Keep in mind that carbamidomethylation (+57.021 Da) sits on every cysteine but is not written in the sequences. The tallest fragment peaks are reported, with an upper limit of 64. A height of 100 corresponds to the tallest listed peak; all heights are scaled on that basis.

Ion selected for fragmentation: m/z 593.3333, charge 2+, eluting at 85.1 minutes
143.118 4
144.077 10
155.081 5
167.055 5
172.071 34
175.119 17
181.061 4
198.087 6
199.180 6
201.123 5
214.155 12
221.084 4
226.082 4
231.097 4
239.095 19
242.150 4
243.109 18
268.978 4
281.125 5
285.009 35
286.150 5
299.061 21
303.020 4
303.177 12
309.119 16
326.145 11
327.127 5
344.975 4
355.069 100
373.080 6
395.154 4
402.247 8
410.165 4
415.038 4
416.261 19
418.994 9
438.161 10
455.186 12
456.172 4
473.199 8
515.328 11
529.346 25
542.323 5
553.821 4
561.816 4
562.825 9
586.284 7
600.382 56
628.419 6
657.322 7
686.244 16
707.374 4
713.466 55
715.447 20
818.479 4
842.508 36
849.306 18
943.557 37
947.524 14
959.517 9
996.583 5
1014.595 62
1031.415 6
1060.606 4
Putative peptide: (carb)-QATELALLQR
Assignment confidence: firm
Molecular formula: C50H88N16O17
Protein's organism: Homo sapiens
Observed mass: 1184.652 Da
Residues the ladder does not order: none
Identified fragments: 144.077 [a1]; 172.071 [b1]; 175.119 [y1]; 214.155 [int. LQ-CO]; 226.082 [b2-NH3]; 231.097 [int. TE]; 242.150 [int. LQ]; 243.109 [b2]; 286.150 [y2-NH3]; 303.177 [y2]; 326.145 [b3-H2O]; 327.127 [b3-NH3]; 416.261 [y3]; 455.186 [b4-H2O]; 456.172 [b4-NH3]; 473.199 [b4]; 529.346 [y4]; 586.284 [b5]; 600.382 [y5]; 657.322 [b6]; 713.466 [y6]; 842.508 [y7]; 943.557 [y8]; 996.583 [y9-H2O]; 1014.595 [y9]

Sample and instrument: The biological material was derived from Homo sapiens. Sample conditions: strain: NB4; material: cells; medium: RPMI-1640; method: label-free nanoLC-MS/MS, Q Exactive, Top10 HCD. The enzyme used for digestion was trypsin. Fragmentation mode: HCD.